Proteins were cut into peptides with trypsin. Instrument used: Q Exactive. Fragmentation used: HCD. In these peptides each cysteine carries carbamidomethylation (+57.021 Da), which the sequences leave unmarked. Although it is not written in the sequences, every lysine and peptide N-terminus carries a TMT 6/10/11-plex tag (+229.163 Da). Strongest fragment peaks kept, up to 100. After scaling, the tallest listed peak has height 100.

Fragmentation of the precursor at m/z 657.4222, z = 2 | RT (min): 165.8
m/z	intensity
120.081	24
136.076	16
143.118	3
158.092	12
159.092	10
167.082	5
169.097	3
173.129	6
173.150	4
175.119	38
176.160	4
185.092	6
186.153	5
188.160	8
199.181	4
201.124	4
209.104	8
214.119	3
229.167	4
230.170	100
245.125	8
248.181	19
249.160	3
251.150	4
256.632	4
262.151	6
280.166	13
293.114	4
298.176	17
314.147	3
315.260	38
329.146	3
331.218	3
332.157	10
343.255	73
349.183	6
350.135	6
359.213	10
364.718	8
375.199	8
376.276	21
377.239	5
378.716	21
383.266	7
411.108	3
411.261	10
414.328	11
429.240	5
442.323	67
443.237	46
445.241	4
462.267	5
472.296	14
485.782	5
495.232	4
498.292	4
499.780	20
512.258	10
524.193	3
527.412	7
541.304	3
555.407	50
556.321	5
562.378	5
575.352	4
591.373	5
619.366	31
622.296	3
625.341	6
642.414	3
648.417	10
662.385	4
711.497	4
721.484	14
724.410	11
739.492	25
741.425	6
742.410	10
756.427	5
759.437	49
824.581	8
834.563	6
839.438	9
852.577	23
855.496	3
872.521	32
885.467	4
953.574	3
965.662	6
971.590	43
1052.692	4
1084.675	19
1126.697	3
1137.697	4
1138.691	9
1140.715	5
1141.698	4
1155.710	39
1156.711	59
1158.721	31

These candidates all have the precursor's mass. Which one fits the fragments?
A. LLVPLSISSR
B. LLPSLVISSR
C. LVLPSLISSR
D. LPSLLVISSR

LVLPSLISSR (C). Series b and y, matched ions: 12 for A, 9 for B, 16 for C and 9 for D.

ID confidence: firm
Assigned peaks: y1 +R = 175.119, y2 +S = 262.151, y3 +S = 349.183, y4 +I = 462.267, y5 +L = 575.352, y6 +S = 662.385, y7 +P = 759.437, y8 +L = 872.521, y9 +V = 971.590, b1 +L = 343.255, b2 +V = 442.323, b3 +L = 555.407, b5 +PS = 739.492, b6 +L = 852.577, b7 +I = 965.662, b8 +S = 1052.692, y1-NH3 = 158.092, y2-NH3 = 245.125, y3-NH3 = 332.157, y4-NH3 = 445.241, y7-H2O = 741.425, y7-NH3 = 742.410, y8-NH3 = 855.496, y9-H2O = 953.574, b5-H2O = 721.484, b6-H2O = 834.563, a1 = 315.260, a2 = 414.328, a3 = 527.412, a5 = 711.497, a6 = 824.581, p-H2O++ = 648.417, int PS-H2O = 167.082, int SL-CO = 173.129, int PS = 185.092, int SL = 201.124, int LPS-H2O = 280.166, int LPS = 298.176, int LPSL = 411.261, int PSLIS = 498.292, whole tag = 230.170